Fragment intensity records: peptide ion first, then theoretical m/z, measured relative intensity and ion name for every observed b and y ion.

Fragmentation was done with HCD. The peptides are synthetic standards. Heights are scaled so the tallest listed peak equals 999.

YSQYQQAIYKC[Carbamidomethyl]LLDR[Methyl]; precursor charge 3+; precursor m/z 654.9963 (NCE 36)
    1293.698:290 = y10
    1165.640:460 = y9
    1094.603:500 = y8
    981.519:999 = y7
    900.459:270 = y14^2+
    818.455:539 = y6
    792.914:290 = y12^2+
    711.382:90 = y11^2+
    690.360:679 = y5
    647.353:100 = y10^2+
    583.324:70 = y9^2+
    530.330:180 = y4
    417.246:100 = y3
    409.731:70 = y6^2+
    379.161:60 = b3
    304.162:100 = y2
    251.103:110 = b2
    189.135:699 = y1

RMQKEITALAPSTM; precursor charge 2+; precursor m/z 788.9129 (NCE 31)
    1326.720:30 = b12
    1142.635:999 = b10
    1071.598:250 = b9
    958.514:80 = b8
    887.477:30 = b7
    786.429:40 = b6
    714.387:40 = b13^2+
    673.345:50 = b5
    620.348:40 = b11^2+
    571.821:80 = b10^2+
    536.303:50 = b9^2+
    506.228:170 = y5
    479.761:40 = b8^2+
    435.191:809 = y4
    416.207:40 = b3
    338.138:50 = y3
    251.106:200 = y2
    150.058:40 = y1

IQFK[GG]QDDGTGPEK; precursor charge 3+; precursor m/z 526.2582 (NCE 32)
    1188.549:60 = y10
    946.411:599 = y9
    818.353:739 = y8
    732.342:60 = y12^2+
    703.326:579 = y7
    668.312:689 = y11^2+
    602.783:70 = b10^2+
    594.778:480 = y10^2+
    588.299:939 = y6
    531.277:270 = y5
    495.238:10 = b7^2+
    473.709:20 = y9^2+
    437.725:20 = b6^2+
    430.230:799 = y4
    389.218:120 = b3
    380.211:30 = b5^2+
    373.208:410 = y3
    316.182:70 = b4^2+
    266.142:20 = y5^2+
    242.150:999 = b2
    215.618:10 = y4^2+
    187.108:10 = y3^2+
    147.113:240 = y1

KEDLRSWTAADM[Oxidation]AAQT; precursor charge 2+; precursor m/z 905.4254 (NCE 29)
    1562.727:253 = b14
    1491.690:190 = b13
    1273.617:594 = b11
    1158.590:480 = b10
    1087.553:341 = b9
    1016.516:303 = b8
    915.468:266 = b7
    845.896:961 = b15^2+
    781.867:936 = b14^2+
    746.348:999 = b13^2+
    710.830:784 = b12^2+
    637.312:468 = b11^2+
    579.799:253 = b10^2+
    373.172:240 = b3
    248.124:443 = y2

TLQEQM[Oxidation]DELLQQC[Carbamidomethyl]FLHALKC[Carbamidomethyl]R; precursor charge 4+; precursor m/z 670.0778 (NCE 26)
    1104.488:210 = b9
    1039.503:30 = y16^2+
    991.404:350 = b8
    965.985:110 = y15^2+
    908.471:100 = y14^2+
    897.509:30 = y7
    862.361:90 = b7
    843.950:310 = y13^2+
    821.724:310 = y19^3+
    787.408:829 = y12^2+
    736.024:70 = y17^3+
    730.866:999 = y11^2+
    693.338:110 = y16^3+
    666.837:609 = y10^2+
    644.326:20 = y15^3+
    602.808:330 = y9^2+
    600.299:80 = b5
    576.329:110 = y4
    562.969:60 = y13^3+
    525.275:220 = y12^3+
    522.792:80 = y8^2+
    487.580:130 = y11^3+
    472.240:60 = b4
    463.245:20 = y3
    343.198:80 = b3
    335.150:20 = y2
    324.187:20 = y5^2+
    215.139:330 = b2
    175.119:70 = y1

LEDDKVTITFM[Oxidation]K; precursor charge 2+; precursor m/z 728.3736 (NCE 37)
    1342.656:30 = y11
    1213.613:50 = y10
    1162.599:30 = b10
    1098.586:30 = y9
    1015.531:90 = b9
    983.559:60 = y8
    914.483:120 = b8
    855.464:240 = y7
    801.399:280 = b7
    756.396:549 = y6
    700.351:460 = b6
    671.832:30 = y11^2+
    655.348:180 = y5
    607.310:40 = y10^2+
    601.283:260 = b5
    549.797:40 = y9^2+
    542.264:579 = y4
    492.283:60 = y8^2+
    473.188:380 = b4
    441.217:430 = y3
    401.203:30 = b7^2+
    358.161:300 = b3
    294.148:999 = y2
    243.134:959 = b2
    147.113:619 = y1

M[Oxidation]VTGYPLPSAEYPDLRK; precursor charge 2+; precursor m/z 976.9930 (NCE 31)
    1706.875:80 = y15
    1605.827:90 = y14
    1548.806:40 = y13
    1385.742:999 = y12
    1288.690:70 = y11
    1175.605:609 = y10
    1078.553:50 = y9
    991.521:40 = y8
    920.484:50 = y7
    903.475:10 = y16^2+
    853.941:20 = y15^2+
    791.441:120 = y6
    778.380:20 = b7
    774.906:20 = y13^2+
    693.375:60 = y12^2+
    665.296:20 = b6
    628.378:130 = y5
    588.306:180 = y10^2+
    568.244:110 = b5
    531.325:10 = y4
    416.298:340 = y3
    405.180:170 = b4
    348.159:110 = b3
    303.214:20 = y2
    247.111:240 = b2

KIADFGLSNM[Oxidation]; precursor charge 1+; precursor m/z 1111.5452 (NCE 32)
    946.499:420 = b9
    870.366:70 = y8
    832.456:490 = b8
    745.424:999 = b7
    684.302:240 = y6
    632.340:400 = b6
    575.319:430 = b5
    537.234:140 = y5
    480.212:100 = y4
    428.250:529 = b4
    367.128:460 = y3
    313.223:240 = b3
    280.096:380 = y2
    242.186:70 = b2
    166.053:280 = y1

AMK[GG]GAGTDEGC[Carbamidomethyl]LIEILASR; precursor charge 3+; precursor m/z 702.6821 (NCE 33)
    1305.556:70 = b12
    1260.662:30 = y11
    1192.472:110 = b11
    1131.619:70 = y10
    1074.598:50 = y9
    1032.442:60 = b10
    975.420:50 = b9
    952.481:30 = y17^2+
    914.567:270 = y8
    846.377:50 = b8
    801.483:619 = y7
    731.350:30 = b7
    688.399:999 = y6
    653.282:20 = b12^2+
    630.834:40 = y11^2+
    630.303:30 = b6
    596.740:40 = b11^2+
    573.281:90 = b5
    559.356:370 = y5
    516.724:20 = b10^2+
    502.244:30 = b4
    488.214:30 = b9^2+
    446.272:340 = y4
    445.223:120 = b3
    423.692:10 = b8^2+
    333.188:210 = y3
    262.151:90 = y2
    203.085:30 = b2
    175.119:90 = y1

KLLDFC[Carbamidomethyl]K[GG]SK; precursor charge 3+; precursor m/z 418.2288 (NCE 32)
    898.409:265 = y6
    783.382:172 = y5
    636.313:500 = y4
    617.366:421 = b5
    476.283:858 = y3
    470.297:999 = b4
    355.270:234 = b3
    318.660:62 = y4^2+
    242.186:109 = b2
    234.145:921 = y2
    147.113:406 = y1